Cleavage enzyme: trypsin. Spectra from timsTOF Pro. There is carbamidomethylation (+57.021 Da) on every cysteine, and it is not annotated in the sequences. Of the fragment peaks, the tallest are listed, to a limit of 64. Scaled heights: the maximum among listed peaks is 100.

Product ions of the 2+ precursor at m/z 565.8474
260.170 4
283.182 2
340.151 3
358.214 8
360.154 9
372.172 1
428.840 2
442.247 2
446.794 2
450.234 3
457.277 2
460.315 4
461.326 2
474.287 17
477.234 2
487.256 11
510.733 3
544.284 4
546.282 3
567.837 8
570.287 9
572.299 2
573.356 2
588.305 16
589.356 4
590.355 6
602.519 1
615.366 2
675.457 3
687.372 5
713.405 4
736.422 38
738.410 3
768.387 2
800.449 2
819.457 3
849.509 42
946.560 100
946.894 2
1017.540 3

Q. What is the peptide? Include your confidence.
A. AIPLFETVLK
Certainty: almost certain, 99%

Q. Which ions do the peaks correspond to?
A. 460.32 y4+ | 589.36 y5+ | 736.42 y6+ | 849.51 y7+ | 946.56 y8+ | 358.21 PLF internal | 477.23 FETV internal | 487.26 PLFE internal | 588.31 PLFET internal | 687.37 PLFETV internal

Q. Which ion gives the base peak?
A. The ion observed at m/z 946.560 is y8+. It represents the last 8 residues (PLFETVLK), charge 1+.